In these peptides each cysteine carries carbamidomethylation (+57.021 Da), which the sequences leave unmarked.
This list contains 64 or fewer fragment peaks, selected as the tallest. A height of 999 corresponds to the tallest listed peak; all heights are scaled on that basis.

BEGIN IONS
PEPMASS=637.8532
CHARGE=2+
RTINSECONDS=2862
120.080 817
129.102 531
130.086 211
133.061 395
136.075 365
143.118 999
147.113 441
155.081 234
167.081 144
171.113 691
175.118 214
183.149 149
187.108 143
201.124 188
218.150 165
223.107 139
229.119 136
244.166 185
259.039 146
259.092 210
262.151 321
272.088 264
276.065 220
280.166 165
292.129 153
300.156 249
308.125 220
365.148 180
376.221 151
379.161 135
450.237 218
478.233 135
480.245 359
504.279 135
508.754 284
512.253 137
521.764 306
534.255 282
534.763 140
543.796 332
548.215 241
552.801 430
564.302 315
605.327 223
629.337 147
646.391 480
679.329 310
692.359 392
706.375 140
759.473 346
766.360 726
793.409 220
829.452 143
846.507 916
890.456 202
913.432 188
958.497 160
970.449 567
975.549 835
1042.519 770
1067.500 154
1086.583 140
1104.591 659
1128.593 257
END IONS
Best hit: GLEESITRLEK, 99%
Monoisotopic mass: 1273.6878 Da | Mass error: +3.2 ppm | Explained intensity: 39% | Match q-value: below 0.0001 | From protein: Paralemmin-1 (Palm, Q9Z0P4) | Position in protein: 83-93 | Organism: Mus musculus | Precursor neutral mass: 1273.692 Da | Order taken from the database: G1-L2, T7-E10
Peaks accounted for: 129.102: y1-H2O, 130.086: y1-NH3, 143.118: a2, 147.113: y1, 171.113: b2, 300.156: b3, 543.796: y9-H2O^2, 552.801: y9^2, 629.337: p-NH3^2, 646.391: y5, 759.473: y6, 846.507: y7, 975.549: y8, 1086.583: y9-H2O, 1104.591: y9, 1128.593: b10

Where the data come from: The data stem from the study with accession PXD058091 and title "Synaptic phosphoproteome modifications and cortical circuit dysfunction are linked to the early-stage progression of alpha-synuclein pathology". The origin of the sample is Mus musculus. Conditions of this sample: strain: C57; material: sensorimotor cortex homogenate; treatment: monomeric alpha-synuclein (control); time: 3 months post-injection; extract: phosphopeptide enrichment (PolyMAC). The protease here was trypsin. MS/MS on Orbitrap Fusion Lumos, fragmentation by HCD.